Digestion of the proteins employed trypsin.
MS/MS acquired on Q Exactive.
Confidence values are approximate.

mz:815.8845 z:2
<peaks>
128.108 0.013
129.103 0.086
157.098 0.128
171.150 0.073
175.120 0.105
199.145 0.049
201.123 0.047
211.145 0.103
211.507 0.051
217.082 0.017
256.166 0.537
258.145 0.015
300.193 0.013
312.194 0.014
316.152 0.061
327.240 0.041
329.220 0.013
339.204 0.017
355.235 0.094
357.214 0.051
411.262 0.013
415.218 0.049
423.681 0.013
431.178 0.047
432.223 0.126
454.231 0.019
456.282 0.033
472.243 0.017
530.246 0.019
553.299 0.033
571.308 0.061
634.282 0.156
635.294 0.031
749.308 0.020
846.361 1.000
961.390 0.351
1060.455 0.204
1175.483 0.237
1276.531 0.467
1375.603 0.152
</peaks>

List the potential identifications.
GVVVTDVDPDSDAADR
Estimated probability: 99%

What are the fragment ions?
a2+ 129.103, b2+ 157.098, int. VV-CO 171.150, y1+ 175.120, int. VV 199.145, int. VT 201.123, int. TD 217.082, b3+ 256.166, int. VVT 300.193, int. VTD 316.152, a4+ 327.240, b4+ 355.235, int. VVTD 415.218, y8++ 423.681, int. TDVD 431.178, y4+ 432.223, b5+ 456.282, b6-H2O+ 553.299, b6+ 571.308, y6+ 634.282, y7+ 749.308, y8+ 846.361, y9+ 961.390, y10+ 1060.455, y11+ 1175.483, y12+ 1276.531, y13+ 1375.603

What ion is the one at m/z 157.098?
The signal at m/z 157.098 is annotated b2+: the first 2 residues (GV), charge 1+.

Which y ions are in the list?
y1, y4, y6, y7, y8, y9, y10, y11, y12 and y13.

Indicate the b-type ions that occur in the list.
b2, b3, b4, b5 and b6.